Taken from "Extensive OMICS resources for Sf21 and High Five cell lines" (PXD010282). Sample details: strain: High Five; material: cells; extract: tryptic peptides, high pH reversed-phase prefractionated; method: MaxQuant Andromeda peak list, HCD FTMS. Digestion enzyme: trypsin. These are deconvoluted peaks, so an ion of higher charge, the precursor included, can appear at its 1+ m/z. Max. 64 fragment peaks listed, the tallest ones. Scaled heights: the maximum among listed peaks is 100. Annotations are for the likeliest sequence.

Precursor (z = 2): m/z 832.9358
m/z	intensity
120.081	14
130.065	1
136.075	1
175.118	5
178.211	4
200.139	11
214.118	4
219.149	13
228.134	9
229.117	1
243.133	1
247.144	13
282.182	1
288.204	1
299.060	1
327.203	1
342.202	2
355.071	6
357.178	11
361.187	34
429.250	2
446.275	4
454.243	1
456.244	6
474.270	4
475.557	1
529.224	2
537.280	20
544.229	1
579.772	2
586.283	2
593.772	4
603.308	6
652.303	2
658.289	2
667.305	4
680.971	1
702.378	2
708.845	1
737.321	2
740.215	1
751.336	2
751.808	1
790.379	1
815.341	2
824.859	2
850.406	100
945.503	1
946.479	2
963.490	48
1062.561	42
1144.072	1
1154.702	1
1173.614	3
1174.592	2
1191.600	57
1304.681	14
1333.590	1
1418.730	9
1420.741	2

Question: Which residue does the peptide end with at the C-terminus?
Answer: Residue: arginine (R).

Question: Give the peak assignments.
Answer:
850.406: y7+
1191.600: y10+
963.490: y8+
1062.561: y9+
361.187: b3+
537.280: y4+
120.081: immonium F
1304.681: y11+
219.149: a2+
247.144: b2+
200.139: internal NI-CO
357.178: internal NIE
1418.730: y12+
228.134: internal NI
456.244: internal VNIE
603.308: b5+
175.118: y1+
474.270: b4+
446.275: a4+
214.118: internal VN
342.202: internal IEV
586.283: b5-NH3+
652.303: y5+
702.378: b6+
529.224: internal PTDSQ
327.203: internal VNI
243.133: internal IE
229.117: internal EV

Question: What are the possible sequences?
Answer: FVNIEVLPTDSQFR, 99%

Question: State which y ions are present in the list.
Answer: y1, y4, y5, y7, y8, y9, y10, y11 and y12.

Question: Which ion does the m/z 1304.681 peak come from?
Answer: The signal at m/z 1304.681 is annotated y11+: the last 11 residues (IEVLPTDSQFR), charge 1+.